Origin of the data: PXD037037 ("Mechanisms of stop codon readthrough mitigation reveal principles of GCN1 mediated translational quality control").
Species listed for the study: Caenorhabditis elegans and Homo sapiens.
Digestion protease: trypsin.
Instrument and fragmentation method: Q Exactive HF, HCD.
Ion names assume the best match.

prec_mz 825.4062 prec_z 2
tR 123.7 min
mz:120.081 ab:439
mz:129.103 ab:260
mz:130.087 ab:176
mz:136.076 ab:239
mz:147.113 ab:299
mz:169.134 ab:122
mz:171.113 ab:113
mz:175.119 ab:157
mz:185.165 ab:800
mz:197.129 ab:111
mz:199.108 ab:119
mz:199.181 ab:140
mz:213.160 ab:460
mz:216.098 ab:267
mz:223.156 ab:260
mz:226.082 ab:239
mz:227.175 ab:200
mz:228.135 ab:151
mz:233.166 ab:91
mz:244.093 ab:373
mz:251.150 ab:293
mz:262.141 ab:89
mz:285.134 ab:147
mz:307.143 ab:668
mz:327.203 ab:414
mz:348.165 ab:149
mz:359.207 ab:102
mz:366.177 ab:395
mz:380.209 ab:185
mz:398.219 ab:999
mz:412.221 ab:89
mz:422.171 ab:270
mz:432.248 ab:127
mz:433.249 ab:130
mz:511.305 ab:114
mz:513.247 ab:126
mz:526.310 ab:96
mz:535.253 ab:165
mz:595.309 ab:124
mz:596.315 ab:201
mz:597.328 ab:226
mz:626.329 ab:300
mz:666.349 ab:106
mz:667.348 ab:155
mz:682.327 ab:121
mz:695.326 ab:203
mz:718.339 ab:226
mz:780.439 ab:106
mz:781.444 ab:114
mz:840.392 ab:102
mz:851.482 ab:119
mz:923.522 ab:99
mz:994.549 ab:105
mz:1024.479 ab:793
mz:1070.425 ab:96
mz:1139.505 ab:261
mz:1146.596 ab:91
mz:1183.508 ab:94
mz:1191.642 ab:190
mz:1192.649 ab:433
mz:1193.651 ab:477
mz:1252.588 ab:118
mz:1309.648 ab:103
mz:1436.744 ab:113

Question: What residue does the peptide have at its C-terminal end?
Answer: It is lysine (K).

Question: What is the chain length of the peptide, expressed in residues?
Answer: Length: 14 residues.

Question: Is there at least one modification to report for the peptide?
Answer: Yes: carbamidomethylation on C13.

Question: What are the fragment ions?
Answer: 120.081 is immonium F | 129.103 is y1-H2O | 130.087 is y1-NH3 | 147.113 is y1 | 233.166 is a2 | 307.143 is y2 | 366.177 is int(HLD) | 380.209 is b3-H2O | 398.219 is b3 | 422.171 is y3 | 511.305 is b4 | 513.247 is int(FHLD) | 535.253 is y4 | 626.329 is b5 | 682.327 is y5 | 695.326 is y12++ | 840.392 is y7 | 1024.479 is y9 | 1139.505 is y10 | 1252.588 is y11

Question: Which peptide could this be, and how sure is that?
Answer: LFHLDPSGTFIDC(+57.02)K - very strong, 99%

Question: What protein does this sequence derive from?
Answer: Proteasome subunit alpha type-5 (pas-5, Q95008, Caenorhabditis elegans), residues 152 to 165.

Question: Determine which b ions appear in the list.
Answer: b3, b4 and b5.

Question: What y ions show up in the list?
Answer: y1, y2, y3, y4, y5, y7, y9, y10, y11 and y12.